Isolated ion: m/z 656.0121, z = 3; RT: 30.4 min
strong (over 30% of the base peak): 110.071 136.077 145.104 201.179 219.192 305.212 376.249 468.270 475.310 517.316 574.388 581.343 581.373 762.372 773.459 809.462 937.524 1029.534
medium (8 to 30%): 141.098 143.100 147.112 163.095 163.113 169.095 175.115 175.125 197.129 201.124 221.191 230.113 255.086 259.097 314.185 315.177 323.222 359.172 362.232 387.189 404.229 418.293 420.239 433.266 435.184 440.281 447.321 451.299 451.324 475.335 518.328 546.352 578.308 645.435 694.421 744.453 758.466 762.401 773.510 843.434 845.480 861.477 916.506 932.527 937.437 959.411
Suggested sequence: [+304.2054]-YILDQPAVGGSMVGVR
How sure: good
Runners-up: none
Modifications: an iTRAQ 8-plex tag on the N-terminus; Elemental formula: C80[13C]7H144N23[15N]O25S; Monoisotopic mass: 1965.0660 Da; Precursor mass error: -26.2 ppm; Intensity explained: 23%; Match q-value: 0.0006; Precursor neutral mass: 1965.014 Da; Stretches of unproven order: I2-D4, P6-A7, G9-V15
Peak assignments: 136.077: imm Y, 175.115: y(1), 305.212: cleaved tag, 314.185: y(3)-17, 440.281: a(1), 468.270: b(1), 762.401: y(8), 809.462: b(4), 843.434: y(9)-18, 861.477: y(9), 937.524: b(5), 1029.534: y(11)

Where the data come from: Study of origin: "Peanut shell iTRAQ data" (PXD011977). The sample was prepared from Arachis hypogaea. Digestion: trypsin. Analysis was carried out on TripleTOF 5600.